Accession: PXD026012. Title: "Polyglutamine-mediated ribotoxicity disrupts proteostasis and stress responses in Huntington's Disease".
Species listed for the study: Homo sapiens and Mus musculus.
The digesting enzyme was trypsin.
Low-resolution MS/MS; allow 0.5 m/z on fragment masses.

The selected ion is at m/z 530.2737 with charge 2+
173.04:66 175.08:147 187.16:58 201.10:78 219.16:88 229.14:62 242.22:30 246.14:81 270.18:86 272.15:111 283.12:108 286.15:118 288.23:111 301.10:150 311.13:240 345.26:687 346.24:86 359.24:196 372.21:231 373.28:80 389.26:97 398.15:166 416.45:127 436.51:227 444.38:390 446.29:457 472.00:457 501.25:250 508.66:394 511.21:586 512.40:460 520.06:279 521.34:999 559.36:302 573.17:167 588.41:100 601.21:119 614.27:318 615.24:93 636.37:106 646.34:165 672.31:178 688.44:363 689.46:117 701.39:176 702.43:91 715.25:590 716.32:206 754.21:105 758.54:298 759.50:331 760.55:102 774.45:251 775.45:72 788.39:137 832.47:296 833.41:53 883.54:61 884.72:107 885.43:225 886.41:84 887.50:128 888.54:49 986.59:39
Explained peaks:
y1	175.08
y2	288.23
y3	345.26
y4	446.29
y5	559.36
y6	688.44
y7	759.50
y8	887.50
y8²⁺	444.38
b1	173.04
b2	301.10
b3	372.21
b4	501.25
b5	614.27
b6	715.25
b8	885.43
y2-H2O	270.18
b2-H2O	283.12
p-H2O²⁺	521.34
b3+i	373.28
b5+i	615.24
y6+i	689.46
b6+i	716.32
y7+i	760.55
b8+i	886.41
y8+i	888.54
Hits:
1. [+43.0058]-EQAELTGLR | 90%
PTMs: carbamylation on the N-terminus; Observed mass: 1058.533 Da; Residues whose order the peaks leave open: none